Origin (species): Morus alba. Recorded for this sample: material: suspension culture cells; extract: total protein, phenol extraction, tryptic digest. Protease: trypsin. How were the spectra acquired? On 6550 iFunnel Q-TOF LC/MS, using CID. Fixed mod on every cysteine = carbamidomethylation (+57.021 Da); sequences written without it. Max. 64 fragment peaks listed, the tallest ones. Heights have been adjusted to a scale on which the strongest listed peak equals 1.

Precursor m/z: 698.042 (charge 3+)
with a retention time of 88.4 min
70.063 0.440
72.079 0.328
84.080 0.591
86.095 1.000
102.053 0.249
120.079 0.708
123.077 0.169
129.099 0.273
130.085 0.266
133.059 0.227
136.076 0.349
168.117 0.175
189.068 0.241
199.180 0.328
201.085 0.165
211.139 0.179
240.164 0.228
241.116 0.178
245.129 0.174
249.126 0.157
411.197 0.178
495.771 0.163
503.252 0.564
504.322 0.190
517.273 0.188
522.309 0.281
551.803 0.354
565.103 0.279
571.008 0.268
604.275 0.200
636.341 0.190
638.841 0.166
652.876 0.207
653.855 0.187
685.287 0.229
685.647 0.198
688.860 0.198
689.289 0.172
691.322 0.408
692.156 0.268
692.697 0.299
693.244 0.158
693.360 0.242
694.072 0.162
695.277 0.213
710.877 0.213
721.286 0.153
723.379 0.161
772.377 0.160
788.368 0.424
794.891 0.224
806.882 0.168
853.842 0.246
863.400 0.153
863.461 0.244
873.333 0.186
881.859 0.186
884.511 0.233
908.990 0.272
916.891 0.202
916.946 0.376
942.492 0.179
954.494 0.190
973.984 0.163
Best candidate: KGGTSIEDLAEKFPDMIIK (prob. 0.90)
Mods: none | Chemical formula: C93H154N22O30S | Explained intensity: 35% | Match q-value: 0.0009 | Protein match: Succinate--CoA ligase [ADP-forming] subunit beta, mitochondrial (L484_005931, W9R0G6) | Measured neutral mass: 2091.104 Da
Annotation: imm P (70.063), imm K-NH3 (84.080), imm L/I (86.095), imm E (102.053), imm F (120.079), y1-NH3 (130.085), y4 (504.322), y9-H2O²⁺ (551.803), y11²⁺ (652.876), b13²⁺ (688.860), b8 (788.368), b15²⁺ (794.891), y7 (863.461), b17²⁺ (916.946), b10-H2O (954.494), y18-NH3²⁺ (973.984)